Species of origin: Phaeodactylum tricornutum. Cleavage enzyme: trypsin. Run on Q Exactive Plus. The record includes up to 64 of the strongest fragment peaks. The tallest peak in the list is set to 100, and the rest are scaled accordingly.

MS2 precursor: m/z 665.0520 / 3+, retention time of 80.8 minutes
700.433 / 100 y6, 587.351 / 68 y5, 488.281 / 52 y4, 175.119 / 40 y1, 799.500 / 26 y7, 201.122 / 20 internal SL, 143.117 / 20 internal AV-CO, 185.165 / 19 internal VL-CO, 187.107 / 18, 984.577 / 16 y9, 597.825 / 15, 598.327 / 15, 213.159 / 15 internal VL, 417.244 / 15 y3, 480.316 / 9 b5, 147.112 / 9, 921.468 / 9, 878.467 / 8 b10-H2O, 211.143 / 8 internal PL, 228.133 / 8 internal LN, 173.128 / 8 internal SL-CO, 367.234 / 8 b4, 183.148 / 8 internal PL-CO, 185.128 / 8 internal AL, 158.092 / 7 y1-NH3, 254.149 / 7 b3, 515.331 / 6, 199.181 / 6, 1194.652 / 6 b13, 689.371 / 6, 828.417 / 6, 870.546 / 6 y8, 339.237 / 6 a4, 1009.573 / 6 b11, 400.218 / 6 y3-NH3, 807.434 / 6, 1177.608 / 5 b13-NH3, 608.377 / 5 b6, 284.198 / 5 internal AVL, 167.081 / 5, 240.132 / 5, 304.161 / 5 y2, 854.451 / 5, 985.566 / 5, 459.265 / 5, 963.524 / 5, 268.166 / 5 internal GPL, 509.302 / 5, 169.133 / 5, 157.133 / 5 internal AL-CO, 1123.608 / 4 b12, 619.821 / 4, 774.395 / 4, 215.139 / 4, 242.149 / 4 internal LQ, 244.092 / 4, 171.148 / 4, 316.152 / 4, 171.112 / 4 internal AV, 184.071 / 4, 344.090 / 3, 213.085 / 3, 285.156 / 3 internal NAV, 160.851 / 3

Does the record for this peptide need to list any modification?
The answer is no.

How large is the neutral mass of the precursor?
1992.134 Da, the result of (m/z minus 1.00728) times 3.

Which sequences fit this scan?
VGPLLQGGSSLNAVLVALER - confident, 99%

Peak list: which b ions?
b3, b4, b5, b6, b11, b12 and b13.

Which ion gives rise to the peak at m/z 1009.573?
Ion: b11. m/z: 1009.573. Corresponds to the first 11 residues (VGPLLQGGSSL), charge 1+.